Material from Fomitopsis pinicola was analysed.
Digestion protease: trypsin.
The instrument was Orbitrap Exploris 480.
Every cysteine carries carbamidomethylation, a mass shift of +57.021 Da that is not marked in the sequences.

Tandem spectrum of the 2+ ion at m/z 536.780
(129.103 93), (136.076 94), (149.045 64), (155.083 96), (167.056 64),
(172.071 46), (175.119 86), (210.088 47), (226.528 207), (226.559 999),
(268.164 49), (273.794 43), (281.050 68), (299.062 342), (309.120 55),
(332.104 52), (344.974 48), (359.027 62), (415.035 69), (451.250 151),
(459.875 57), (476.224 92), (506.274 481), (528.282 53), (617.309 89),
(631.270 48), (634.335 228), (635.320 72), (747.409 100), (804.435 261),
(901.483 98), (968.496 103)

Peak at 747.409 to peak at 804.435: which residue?
They sit 57.026 apart, and that matches glycine (G) (residue mass 57.021).

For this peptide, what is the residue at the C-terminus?
Residue: arginine (R).

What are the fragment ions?
136.076 = imm(Y), 172.071 = b2+, 175.119 = y1+, 268.164 = PGL internal, 309.120 = b4-NH3+, 451.250 = y8++, 506.274 = y4+, 617.309 = y5-NH3+, 634.335 = y5+, 747.409 = y6+, 804.435 = y7+, 901.483 = y8+

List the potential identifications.
1. NGPGLQPAYR 0.99

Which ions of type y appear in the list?
y1, y4, y5, y6, y7 and y8.

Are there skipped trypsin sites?
There are none.

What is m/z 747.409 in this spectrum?
m/z: 747.409 | Ion: y6+ | Description: the last 6 residues (LQPAYR), charge 1+